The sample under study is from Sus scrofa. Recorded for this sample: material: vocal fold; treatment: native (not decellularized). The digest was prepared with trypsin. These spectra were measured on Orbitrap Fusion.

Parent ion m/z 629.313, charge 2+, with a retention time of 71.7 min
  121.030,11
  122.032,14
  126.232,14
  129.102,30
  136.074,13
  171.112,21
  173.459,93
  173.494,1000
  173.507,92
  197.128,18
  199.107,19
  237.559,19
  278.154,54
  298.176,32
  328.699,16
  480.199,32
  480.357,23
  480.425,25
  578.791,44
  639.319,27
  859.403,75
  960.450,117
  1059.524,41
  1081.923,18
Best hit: TPVTGYFVDMK
Posterior probability: 99%
Formula: C58H88N12O17S
Intensity explained: 26%
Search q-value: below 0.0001
Order not shown by the fragments: G5-Y6, F7-D9, M10-K11
What each peak is: {"278.154": "y2+", "639.319": "y5+", "859.403": "y7+", "960.450": "y8+", "1059.524": "y9+", "578.791": "y10++", "199.107": "b2+", "298.176": "b3+", "129.102": "y1-H2O+", "171.112": "a2+", "136.074": "imm(Y)"}